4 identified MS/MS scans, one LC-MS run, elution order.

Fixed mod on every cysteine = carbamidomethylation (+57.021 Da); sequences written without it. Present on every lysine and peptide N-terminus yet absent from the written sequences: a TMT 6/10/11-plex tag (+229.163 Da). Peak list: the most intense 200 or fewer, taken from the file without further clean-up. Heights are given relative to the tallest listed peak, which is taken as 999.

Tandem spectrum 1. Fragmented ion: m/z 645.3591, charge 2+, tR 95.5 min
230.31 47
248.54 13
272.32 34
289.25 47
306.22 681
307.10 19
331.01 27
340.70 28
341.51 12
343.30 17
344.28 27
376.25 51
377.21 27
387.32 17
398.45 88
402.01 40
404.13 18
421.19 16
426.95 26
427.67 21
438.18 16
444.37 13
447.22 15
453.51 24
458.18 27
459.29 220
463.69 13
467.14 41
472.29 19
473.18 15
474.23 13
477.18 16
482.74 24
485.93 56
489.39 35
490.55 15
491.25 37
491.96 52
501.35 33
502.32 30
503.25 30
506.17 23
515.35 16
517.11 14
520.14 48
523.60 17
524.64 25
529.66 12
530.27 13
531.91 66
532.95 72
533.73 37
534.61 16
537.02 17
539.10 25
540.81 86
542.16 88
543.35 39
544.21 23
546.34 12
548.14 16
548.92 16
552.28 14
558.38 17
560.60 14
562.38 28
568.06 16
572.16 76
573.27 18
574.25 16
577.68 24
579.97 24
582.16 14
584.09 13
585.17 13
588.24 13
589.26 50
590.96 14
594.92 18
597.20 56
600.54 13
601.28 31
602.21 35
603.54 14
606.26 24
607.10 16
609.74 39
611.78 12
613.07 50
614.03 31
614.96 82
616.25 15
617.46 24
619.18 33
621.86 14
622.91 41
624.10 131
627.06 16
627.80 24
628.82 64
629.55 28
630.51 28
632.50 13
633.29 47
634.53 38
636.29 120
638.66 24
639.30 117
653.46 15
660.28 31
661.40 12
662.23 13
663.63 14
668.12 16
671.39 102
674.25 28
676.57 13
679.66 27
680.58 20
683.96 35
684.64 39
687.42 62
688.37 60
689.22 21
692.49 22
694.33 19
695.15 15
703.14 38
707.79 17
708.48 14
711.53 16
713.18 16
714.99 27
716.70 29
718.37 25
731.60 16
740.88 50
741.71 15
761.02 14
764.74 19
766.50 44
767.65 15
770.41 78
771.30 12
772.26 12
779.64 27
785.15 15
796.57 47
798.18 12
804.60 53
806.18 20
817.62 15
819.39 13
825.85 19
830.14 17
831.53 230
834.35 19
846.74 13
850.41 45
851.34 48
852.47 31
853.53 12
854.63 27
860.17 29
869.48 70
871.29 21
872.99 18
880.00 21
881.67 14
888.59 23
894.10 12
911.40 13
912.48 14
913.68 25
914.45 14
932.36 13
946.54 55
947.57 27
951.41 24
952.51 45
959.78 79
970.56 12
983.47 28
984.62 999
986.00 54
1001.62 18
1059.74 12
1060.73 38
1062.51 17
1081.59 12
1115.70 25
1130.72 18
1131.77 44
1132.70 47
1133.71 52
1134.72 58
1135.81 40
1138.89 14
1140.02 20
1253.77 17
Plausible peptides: {"GGDLVVVDMR": "99%"}
Chemical formula: C52[13C]4H97N14[15N]O17S | Error: +1.9 ppm | Neutral mass: 1288.704 Da
Fragment ions: [(306.22, "y2"), (344.28, "b2"), (459.29, "b3"), (503.25, "y4-NH3"), (636.29, "precursor-H2O(2+)"), (671.39, "b5"), (718.37, "y6"), (770.41, "b6"), (771.30, "b6 13C"), (831.53, "y7"), (869.48, "b7"), (946.54, "y8"), (947.57, "y8 13C"), (984.62, "b8"), (1115.70, "b9")]

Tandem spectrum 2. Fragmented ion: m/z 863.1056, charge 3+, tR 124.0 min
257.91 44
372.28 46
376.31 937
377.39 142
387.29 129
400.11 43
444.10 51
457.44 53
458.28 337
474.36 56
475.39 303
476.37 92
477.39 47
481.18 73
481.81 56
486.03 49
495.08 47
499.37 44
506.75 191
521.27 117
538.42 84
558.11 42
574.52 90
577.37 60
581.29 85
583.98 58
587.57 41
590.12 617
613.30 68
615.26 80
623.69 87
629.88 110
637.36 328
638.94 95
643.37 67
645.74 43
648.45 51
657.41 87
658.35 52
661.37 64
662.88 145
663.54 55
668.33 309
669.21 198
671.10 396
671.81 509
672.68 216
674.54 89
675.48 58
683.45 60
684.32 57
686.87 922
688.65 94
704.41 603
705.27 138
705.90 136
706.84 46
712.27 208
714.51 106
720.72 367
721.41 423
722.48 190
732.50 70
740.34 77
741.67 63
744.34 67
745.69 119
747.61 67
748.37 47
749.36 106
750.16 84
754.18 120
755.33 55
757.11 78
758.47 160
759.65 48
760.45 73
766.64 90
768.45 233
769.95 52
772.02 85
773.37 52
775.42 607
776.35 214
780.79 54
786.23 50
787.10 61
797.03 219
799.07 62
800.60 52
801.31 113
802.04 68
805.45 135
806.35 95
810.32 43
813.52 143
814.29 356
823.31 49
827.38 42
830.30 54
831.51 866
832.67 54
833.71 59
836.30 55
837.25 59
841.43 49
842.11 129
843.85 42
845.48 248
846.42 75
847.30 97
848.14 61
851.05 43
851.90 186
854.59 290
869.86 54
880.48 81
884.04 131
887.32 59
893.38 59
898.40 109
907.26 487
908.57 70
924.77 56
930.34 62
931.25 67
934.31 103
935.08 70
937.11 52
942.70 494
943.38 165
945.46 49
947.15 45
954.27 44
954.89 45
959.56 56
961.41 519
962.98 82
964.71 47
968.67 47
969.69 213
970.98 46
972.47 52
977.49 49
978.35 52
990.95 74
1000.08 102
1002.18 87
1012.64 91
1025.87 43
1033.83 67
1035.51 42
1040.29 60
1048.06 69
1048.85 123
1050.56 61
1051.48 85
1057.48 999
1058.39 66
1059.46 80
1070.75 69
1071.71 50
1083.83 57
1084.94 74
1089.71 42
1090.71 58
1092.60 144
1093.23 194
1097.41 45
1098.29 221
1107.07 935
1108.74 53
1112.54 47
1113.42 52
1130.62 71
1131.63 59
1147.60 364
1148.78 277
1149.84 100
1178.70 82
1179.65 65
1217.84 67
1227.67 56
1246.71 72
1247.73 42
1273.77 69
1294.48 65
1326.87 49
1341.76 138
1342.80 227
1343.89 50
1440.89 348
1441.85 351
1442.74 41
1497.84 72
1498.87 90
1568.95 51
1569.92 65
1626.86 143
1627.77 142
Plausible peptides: {"YQFPNGNQYVGEWANDVK": "99%"}
Chemical formula: C113[13C]8H173N27[15N]2O34 | Error: +1.6 ppm | Neutral mass: 2586.295 Da
Fragment ions: [(376.31, "y1"), (377.39, "y1 13C"), (458.28, "y2-NH3"), (475.39, "y2"), (476.37, "y2 13C"), (521.27, "b2"), (574.52, "y8(2+)"), (623.69, "y9(2+)"), (668.33, "b3"), (671.81, "b9(2+)"), (704.41, "y4"), (720.72, "b10(2+)"), (749.36, "b11(2+)"), (775.42, "y5"), (776.35, "y5 13C"), (814.29, "b12(2+)"), (907.26, "b13(2+)"), (942.70, "b14(2+)"), (961.41, "y6"), (1050.56, "b7"), (1057.48, "b16(2+)"), (1098.29, "y17(2+)"), (1147.60, "y8"), (1148.78, "y8 13C"), (1178.70, "b8"), (1179.65, "b8 13C"), (1246.71, "y9"), (1247.73, "y9 13C"), (1341.76, "b9"), (1626.86, "b12"), (1627.77, "b12 13C")]

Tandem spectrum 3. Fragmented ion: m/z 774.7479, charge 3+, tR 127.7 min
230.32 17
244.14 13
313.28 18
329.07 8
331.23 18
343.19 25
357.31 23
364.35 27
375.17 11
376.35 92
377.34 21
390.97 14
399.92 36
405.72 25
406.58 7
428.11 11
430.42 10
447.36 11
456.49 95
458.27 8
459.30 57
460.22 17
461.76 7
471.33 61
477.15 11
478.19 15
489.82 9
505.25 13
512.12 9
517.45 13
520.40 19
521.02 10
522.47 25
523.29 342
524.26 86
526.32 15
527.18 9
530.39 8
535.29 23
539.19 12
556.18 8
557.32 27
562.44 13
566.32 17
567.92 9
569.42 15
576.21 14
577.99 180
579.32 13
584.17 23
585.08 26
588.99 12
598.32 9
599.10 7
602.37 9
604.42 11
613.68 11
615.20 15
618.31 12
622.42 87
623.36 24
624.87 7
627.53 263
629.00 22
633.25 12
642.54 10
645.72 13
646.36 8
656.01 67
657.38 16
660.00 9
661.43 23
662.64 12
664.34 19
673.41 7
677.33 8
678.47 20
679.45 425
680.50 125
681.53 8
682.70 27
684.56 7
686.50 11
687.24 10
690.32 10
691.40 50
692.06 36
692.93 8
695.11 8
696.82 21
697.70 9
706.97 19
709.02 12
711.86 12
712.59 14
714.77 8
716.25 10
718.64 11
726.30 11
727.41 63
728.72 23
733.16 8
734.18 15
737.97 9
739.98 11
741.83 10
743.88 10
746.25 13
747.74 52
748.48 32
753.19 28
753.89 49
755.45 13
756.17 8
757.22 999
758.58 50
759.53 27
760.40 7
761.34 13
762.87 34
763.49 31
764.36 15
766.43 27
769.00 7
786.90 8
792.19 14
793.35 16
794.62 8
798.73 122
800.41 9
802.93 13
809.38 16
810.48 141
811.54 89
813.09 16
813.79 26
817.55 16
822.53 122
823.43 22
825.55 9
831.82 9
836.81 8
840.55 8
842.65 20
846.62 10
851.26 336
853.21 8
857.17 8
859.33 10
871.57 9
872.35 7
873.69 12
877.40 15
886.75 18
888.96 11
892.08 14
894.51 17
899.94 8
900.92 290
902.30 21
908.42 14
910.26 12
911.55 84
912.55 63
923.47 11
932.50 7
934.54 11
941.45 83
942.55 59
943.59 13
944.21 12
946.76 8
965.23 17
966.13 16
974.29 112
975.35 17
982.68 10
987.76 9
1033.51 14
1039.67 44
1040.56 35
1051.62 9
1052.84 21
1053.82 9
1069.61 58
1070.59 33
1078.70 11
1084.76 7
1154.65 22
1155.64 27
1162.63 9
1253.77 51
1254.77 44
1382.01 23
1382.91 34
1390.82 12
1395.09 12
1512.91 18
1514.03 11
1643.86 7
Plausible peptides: {"TPEVAALQDVQMMGVM[Oxidation]K": "99%"}
Chemical formula: C94[13C]8H174N22[15N]2O30S3 | Error: +0.9 ppm | Neutral mass: 2321.222 Da
Fragment ions: [(376.35, "y1"), (377.34, "y1 13C"), (405.72, "y5(2+)"), (456.49, "b7(2+)"), (471.33, "y6(2+)"), (523.29, "y2"), (524.26, "y2 13C"), (535.29, "y7(2+)"), (557.32, "b3"), (577.99, "b9(2+)"), (585.08, "y8(2+)"), (622.42, "y3"), (623.36, "y3 13C"), (627.53, "b10(2+)"), (661.43, "y4-H2O"), (679.45, "y4"), (680.50, "y4 13C"), (691.40, "b11(2+)"), (727.41, "b5"), (753.89, "y11-H2O(2+)"), (757.22, "b12(2+)"), (762.87, "y11(2+)"), (798.73, "y12(2+)"), (810.48, "y5"), (811.54, "y5 13C"), (822.53, "b13(2+)"), (851.26, "b14(2+)"), (900.92, "b15(2+)"), (911.55, "b7"), (912.55, "b7 13C"), (941.45, "y6"), (942.55, "y6 13C"), (974.29, "b16(2+)"), (1039.67, "b8"), (1040.56, "b8 13C"), (1069.61, "y7"), (1070.59, "y7 13C"), (1154.65, "b9"), (1253.77, "b10"), (1254.77, "b10 13C")]

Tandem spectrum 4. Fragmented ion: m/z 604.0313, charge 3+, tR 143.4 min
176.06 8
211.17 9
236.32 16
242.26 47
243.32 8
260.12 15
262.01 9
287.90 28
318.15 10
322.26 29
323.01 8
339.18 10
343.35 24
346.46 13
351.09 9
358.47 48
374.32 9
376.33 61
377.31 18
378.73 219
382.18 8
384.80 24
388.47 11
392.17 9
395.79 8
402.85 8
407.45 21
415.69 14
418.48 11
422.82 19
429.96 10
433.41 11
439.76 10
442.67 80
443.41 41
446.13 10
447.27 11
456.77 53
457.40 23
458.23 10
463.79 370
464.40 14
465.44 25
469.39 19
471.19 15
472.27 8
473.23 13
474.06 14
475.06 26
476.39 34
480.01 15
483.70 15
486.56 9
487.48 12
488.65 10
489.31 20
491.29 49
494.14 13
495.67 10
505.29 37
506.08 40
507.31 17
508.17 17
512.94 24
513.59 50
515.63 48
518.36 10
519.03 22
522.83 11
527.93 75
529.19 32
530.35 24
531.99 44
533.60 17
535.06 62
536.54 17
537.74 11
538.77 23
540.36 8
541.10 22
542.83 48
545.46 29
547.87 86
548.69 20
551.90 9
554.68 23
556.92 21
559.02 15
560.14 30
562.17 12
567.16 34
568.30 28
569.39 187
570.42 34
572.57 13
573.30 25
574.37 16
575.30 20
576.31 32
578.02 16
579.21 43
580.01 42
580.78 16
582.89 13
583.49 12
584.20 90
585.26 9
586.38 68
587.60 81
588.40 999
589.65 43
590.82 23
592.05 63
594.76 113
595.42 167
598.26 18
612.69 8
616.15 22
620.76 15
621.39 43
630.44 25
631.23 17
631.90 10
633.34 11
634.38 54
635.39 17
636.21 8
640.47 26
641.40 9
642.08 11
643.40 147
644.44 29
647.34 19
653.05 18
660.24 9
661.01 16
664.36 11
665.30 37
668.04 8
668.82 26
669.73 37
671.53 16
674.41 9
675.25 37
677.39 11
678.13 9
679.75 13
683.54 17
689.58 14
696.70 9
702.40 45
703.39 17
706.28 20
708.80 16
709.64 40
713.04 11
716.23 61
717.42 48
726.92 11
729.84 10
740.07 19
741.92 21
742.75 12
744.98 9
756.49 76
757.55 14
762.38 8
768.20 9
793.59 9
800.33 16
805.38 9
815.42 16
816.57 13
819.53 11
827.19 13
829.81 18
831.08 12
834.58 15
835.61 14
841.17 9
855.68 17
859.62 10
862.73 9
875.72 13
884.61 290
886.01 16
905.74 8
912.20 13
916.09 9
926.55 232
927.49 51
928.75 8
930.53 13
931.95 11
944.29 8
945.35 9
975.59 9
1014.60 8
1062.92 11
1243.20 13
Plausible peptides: {"ATQLLQPLFPPLSR": "99%"}
Chemical formula: C82[13C]4H141N20[15N]O21 | Error: +0.3 ppm | Neutral mass: 1809.072 Da
Fragment ions: [(378.73, "b5(2+)"), (463.79, "y8(2+)"), (491.29, "b7(2+)"), (527.93, "y9(2+)"), (547.87, "b8(2+)"), (569.39, "y5"), (570.42, "y5 13C"), (584.20, "y10(2+)"), (621.39, "b9(2+)"), (643.40, "b4"), (644.44, "b4 13C"), (756.49, "b5"), (757.55, "b5 13C"), (884.61, "b6"), (926.55, "y8"), (927.49, "y8 13C")]

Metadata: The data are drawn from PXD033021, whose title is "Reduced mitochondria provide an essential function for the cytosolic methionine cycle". Sample origin: Paratrimastix pyriformis. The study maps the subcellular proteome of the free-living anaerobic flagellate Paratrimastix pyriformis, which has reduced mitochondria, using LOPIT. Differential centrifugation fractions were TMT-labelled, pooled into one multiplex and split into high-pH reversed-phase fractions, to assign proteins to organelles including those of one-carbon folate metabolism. Sample details: material: cells; tmt channels: differential centrifugation subcellular fractions (LOPIT). The sample was digested using trypsin. Peptides were fragmented with CID and the spectra were recorded on Orbitrap Fusion. Fragments were measured at unit resolution, so match them within 0.5 m/z.